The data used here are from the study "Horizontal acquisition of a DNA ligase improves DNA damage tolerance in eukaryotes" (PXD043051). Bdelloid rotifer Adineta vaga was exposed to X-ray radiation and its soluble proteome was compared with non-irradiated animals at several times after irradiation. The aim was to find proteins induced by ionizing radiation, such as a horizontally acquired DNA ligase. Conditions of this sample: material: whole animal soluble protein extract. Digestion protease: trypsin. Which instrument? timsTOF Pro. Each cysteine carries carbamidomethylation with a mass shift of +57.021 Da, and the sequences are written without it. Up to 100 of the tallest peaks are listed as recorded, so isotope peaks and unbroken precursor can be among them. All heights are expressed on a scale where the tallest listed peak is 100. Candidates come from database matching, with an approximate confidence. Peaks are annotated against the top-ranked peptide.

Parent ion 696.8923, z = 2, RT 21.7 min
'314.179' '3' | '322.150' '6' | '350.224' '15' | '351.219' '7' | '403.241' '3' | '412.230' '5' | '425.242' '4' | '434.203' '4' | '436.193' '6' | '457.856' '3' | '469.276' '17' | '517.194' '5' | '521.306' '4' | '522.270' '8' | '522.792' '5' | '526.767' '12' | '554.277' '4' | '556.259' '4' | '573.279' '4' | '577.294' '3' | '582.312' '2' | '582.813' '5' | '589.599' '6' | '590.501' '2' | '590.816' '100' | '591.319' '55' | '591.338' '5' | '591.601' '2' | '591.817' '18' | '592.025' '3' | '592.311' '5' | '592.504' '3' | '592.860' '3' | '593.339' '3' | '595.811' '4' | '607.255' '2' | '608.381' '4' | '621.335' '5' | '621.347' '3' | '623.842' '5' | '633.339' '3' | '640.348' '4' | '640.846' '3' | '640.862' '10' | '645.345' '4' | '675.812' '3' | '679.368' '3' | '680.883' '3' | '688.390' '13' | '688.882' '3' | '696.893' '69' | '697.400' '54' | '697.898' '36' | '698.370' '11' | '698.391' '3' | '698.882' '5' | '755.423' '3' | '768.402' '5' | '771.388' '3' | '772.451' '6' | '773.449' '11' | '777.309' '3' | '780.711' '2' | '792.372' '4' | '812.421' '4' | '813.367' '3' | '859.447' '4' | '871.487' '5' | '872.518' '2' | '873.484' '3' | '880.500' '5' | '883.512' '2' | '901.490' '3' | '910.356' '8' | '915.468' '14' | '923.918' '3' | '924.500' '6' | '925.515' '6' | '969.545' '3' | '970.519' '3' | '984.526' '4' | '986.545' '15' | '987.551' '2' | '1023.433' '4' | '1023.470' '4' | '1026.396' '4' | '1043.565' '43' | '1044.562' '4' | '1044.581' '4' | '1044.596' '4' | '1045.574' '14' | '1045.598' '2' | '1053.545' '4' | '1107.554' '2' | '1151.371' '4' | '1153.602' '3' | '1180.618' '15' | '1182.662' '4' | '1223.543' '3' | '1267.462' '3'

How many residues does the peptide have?
12 residues in total.

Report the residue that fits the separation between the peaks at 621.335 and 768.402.
The gap equals 147.067 and corresponds to phenylalanine (F), which has a residue mass of 147.068.

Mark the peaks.
590.816 -> y10++, 696.893 -> precursor++, 591.319 -> y10++ iso1, 697.400 -> precursor++ iso1, 1043.565 -> y9, 697.898 -> precursor++ iso2, 591.817 -> y10++ iso2, 469.276 -> y4, 350.224 -> b3, 986.545 -> y8, 1180.618 -> y10, 688.390 -> precursor-NH3++, 522.270 -> b5, 924.500 -> b8, 772.451 -> y6, 623.842 -> b11++, 621.335 -> b6, 768.402 -> b7, 1044.562 -> y9 iso1, 640.348 -> y11++, 593.339 -> a6, 640.846 -> y11++ iso1, 755.423 -> y6-NH3, 582.312 -> y10-NH3++, 987.551 -> y8 iso1

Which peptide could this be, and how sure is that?
LVHGDVFRPPQK
Confidence: confident, 99%

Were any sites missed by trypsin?
The peptide contains none.

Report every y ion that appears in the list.
y4, y6, y8, y9, y10 and y11.

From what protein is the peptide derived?
Transmembrane 9 superfamily member (EDS130_LOCUS19986, A0A814P417, Adineta ricciae), residues 337 to 348 (not unique: other genes encoding it, 1).

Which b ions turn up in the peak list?
b3, b5, b6, b7, b8 and b11.